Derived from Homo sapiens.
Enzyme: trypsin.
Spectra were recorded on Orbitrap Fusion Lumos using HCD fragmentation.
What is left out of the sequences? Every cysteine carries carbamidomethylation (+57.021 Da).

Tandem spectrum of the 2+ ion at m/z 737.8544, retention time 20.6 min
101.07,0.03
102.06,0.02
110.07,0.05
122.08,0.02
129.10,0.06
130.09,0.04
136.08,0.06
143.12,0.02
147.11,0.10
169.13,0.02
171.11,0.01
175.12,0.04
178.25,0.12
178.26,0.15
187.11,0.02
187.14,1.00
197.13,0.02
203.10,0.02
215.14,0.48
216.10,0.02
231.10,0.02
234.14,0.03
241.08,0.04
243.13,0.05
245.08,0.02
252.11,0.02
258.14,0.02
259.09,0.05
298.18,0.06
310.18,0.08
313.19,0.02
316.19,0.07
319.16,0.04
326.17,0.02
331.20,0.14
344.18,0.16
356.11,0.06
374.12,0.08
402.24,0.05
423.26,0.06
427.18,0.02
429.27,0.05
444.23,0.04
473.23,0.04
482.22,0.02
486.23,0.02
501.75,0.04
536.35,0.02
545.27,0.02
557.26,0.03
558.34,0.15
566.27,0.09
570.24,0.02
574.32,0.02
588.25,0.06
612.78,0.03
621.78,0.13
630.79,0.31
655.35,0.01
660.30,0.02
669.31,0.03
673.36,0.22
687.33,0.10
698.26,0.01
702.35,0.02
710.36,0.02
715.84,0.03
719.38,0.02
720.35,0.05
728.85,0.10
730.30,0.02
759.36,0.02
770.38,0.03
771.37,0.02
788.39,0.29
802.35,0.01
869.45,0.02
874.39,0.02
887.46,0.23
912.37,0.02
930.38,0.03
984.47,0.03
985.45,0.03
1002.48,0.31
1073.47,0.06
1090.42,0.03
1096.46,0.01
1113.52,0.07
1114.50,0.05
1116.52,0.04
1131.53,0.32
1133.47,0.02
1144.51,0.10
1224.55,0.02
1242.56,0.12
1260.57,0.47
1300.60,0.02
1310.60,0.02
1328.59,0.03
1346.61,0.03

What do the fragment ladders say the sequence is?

Given a precursor m/z of 737.8544 and a charge of 2+, the neutral mass equals 1473.694 Da.

From the C-terminus, the y series, with water plus one proton (19.018) as its origin:
y1 147.11: +128.09 = K
y2 234.14: +87.03 = S
y3 331.20: +97.06 = P
y4 402.24: +71.04 = A
y5 558.34: +156.10 = R
y6 673.36: +115.02 = D
y7 788.39: +115.03 = D
y8 887.46: +99.07 = V
y9 1002.48: +115.02 = D
y10 1131.53: +129.05 = E
y11 1260.57: +129.04 = E
How far from the last y ion to MH+? 214.13 = possibly L/I + T

Take a proton (1.007) as the start and read the b series from the N-terminus:
b2 215.14: +214.13 = possibly L/I + T
b3 344.18: +129.04 = E
b4 473.23: +129.05 = E
b5 588.25: +115.02 = D
b7 802.35: +214.10 = possibly D + V
b9 1073.47: +271.12 = possibly D + R
b10 1144.51: +71.04 = A
b12 1328.59: +184.08 = possibly P + S
Between the last b ion and the whole peptide (MH+ - H2O): 128.10 = K

These singly charged ions give only part of the sequence: (214.13 Da)EEDVDDRAPSK.

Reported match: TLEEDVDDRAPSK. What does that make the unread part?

214.13 Da is TL, whose residues add up to 214.132.
The whole peptide comes to 1473.695 Da, against 1473.694 measured.

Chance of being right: 0.99
Peak identities: 187.14: a2 | 215.14: b2 | 1260.57: y11 | 1131.53: y10 | 1002.48: y9 | 630.79: y11^2+ | 788.39: y7 | 887.46: y8 | 673.36: y6 | 344.18: b3 | 558.34: y5 | 331.20: y3 | 621.78: y11-H2O^2+ | 1242.56: y11-H2O | 1144.51: b10 | 728.85: p-H2O^2+ | 147.11: y1 | 566.27: y10^2+ | 374.12: int(EED) | 1113.52: y10-H2O | 316.19: a3 | 588.25: b5 | 356.11: int(EED-H2O) | 1073.47: b9 | 129.10: y1-H2O | 243.13: int(LE) | 1114.50: y10-NH3 | 259.09: int(EE) | 402.24: y4 | 130.09: y1-NH3 | 1116.52: a10 | 501.75: y9^2+ | 241.08: int(EE-H2O) | 444.23: y8^2+ | 473.23: b4 | 234.14: y2 | 1328.59: b12 | 557.26: y10-H2O^2+ | 770.38: y7-H2O | 612.78: b11-NH3^2+ | 984.47: y9-H2O | 669.31: b6-H2O | 985.45: y9-NH3 | 771.37: y7-NH3 | 197.13: b2-H2O | 326.17: b3-H2O | 102.06: imm. E | 313.19: y3-H2O | 245.08: int(ED) | 1224.55: b11-NH3 | 869.45: y8-H2O | 1300.60: a12 | 231.10: int(EE-CO) | 570.24: b5-H2O | 1310.60: b12-H2O | 486.23: int(VDDR) | 802.35: b7 | 655.35: y6-H2O